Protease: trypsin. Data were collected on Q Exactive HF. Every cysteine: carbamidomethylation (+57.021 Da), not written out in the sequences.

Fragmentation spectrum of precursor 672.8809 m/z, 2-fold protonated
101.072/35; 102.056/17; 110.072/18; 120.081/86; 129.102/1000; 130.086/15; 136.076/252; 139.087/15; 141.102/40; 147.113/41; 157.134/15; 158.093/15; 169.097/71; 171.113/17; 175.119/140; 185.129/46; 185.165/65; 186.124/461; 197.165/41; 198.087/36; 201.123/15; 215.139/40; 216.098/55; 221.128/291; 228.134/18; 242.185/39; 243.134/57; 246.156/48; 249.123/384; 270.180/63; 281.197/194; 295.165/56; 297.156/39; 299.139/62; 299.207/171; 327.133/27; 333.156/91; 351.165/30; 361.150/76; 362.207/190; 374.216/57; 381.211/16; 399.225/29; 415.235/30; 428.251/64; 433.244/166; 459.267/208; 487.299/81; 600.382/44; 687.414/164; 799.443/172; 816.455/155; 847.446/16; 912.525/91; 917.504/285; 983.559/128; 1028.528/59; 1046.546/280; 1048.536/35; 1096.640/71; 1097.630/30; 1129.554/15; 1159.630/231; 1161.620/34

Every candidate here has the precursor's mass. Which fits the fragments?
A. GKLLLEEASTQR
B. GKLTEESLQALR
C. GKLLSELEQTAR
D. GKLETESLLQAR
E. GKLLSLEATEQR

Candidate D: GKLETESLLQAR.

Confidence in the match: confident
Ion assignments: [(175.119, "y1"), (246.156, "y2"), (374.216, "y3"), (487.299, "y4"), (600.382, "y5"), (687.414, "y6"), (816.455, "y7"), (917.504, "y8"), (1046.546, "y9"), (1159.630, "y10"), (186.124, "b2"), (299.207, "b3"), (428.251, "b4"), (158.093, "y1-NH3"), (1028.528, "y9-H2O"), (169.097, "b2-NH3"), (281.197, "b3-H2O"), (101.072, "immonium Q"), (102.056, "immonium E")]